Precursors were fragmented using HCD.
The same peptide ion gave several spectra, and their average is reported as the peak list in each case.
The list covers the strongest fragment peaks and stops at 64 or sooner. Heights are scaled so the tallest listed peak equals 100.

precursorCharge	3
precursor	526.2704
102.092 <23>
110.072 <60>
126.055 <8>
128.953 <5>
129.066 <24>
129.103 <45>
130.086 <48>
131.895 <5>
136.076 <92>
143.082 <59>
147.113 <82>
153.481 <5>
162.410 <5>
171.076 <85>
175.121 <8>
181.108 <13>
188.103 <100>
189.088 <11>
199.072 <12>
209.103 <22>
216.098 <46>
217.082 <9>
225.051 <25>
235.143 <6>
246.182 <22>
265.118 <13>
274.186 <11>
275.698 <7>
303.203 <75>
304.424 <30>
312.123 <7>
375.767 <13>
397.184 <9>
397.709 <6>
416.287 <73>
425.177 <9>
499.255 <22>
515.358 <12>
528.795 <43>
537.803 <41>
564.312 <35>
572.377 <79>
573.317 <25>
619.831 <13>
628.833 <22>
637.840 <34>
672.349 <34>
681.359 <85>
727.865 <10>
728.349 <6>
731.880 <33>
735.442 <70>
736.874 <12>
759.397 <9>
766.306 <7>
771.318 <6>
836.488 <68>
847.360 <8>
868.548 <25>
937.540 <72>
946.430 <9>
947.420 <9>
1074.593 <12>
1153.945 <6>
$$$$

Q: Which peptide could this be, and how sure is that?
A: NTSEAHTTYGVIGVK [0.99]

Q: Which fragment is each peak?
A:
188.103	a2
136.076	immonium Y
171.076	TS-H2O internal
681.359	y13++
147.113	y1
572.377	y6
303.203	y3
416.287	y4
937.540	y9
735.442	y7
836.488	y8
110.072	immonium H
130.086	y1-NH3
216.098	b2
129.103	y1-H2O
528.795	y10-H2O++
537.803	y10++
564.312	y11-H2O++
672.349	y13-H2O++
637.840	y12++
731.880	y14++
573.317	y11++
209.103	AH internal
628.833	y12-H2O++
246.182	y2
181.108	AH-CO internal
265.118	TY internal
1074.593	y10
199.072	b2-NH3
515.358	y5
189.088	TS internal
217.082	SE internal
425.177	SEAH internal
312.123	b6-NH3++

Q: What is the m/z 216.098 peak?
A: Peak at m/z 216.098, assigned b2: the first 2 residues (NT), charge 1+.

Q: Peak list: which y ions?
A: y1, y2, y3, y4, y5, y6, y7, y8, y9, y10, y11, y12, y13 and y14.

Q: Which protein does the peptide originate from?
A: Small ribosomal subunit protein uS3 (rpsC, P0A7V3), residues 185 to 199.